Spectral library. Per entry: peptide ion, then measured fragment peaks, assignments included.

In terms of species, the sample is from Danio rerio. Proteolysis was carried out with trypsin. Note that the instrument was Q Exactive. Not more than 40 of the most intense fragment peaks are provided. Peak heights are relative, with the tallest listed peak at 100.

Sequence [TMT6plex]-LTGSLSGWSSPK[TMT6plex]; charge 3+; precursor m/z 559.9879
110.072 7
120.081 5
132.081 10
159.092 100 Imm-W
170.061 5
187.087 5
230.170 78 cleaved tag
230.180 4
237.168 16 y2++
244.108 5 int(GW)
248.181 7
315.259 8 a1
343.255 21 b1
376.277 53 y1
444.303 5 b2
473.329 92 y2
501.324 18 b3
570.343 8 b4-H2O
586.341 6
588.357 49 b4
629.388 5 y4-H2O
631.361 6
647.394 32 y4
701.439 8 b5
788.472 23 b6
827.484 7 b7-H2O
845.494 32 b7
971.535 6
P(correct): 0.99

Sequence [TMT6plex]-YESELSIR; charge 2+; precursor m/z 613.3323
110.072 5
120.081 6
136.076 11 Imm-Y
158.093 22 y1-NH3
173.129 8
175.119 62 y1
175.157 7
217.082 7 int(ES)
230.170 100 cleaved tag
271.177 11 y2-NH3
376.276 21
393.234 9 b1
463.309 10
478.201 6
488.319 20 y4
522.278 22 b2
576.282 7
609.307 20 b3
704.392 10 y6
710.356 26 a4
738.351 61 b4
833.440 21 y7
851.432 23 b5
920.454 8 b6-H2O
938.463 10 b6
1051.517 20
1053.518 7
1068.541 28
P(correct): 0.95

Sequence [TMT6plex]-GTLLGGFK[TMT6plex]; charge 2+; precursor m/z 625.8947
110.072 4
120.081 7 Imm-F
136.076 5
175.156 7
186.153 8
188.160 5
230.171 100 cleaved tag
287.193 16 b1
344.213 5
360.244 15 a2
376.276 34 y1
388.240 41 b2
457.296 15
473.329 24 a3
483.313 7 b3-H2O
501.323 44 b3
523.346 9 y2
553.704 5
580.365 8 y3
594.356 6
614.408 20 b4
637.386 43 y4
671.429 7 b5
728.452 6 b6
750.474 27 y5
1021.627 19
1093.662 22
1095.674 42
P(correct): 0.99

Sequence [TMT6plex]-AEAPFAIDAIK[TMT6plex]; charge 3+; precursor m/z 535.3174
110.072 9
120.081 15 Imm-F
125.412 3
157.134 15
175.157 3
217.134 3
221.084 4
225.044 3
229.119 10 int(ID)
230.170 44 cleaved tag
241.093 4
273.213 3 a1
279.628 3
299.674 9
300.156 4 int(AID)
301.208 14 b1
303.349 3
376.276 81 y1
402.255 6 a2
430.250 39 b2
473.294 17 a3
473.329 23
489.361 30 y2
501.287 100 b3
560.398 31 y3
598.340 18 b4
639.860 4
653.854 11
675.425 27 y4
713.395 4
717.414 28 a5
745.408 53 b5
788.447 6 a6
816.446 39 b6
P(correct): 0.99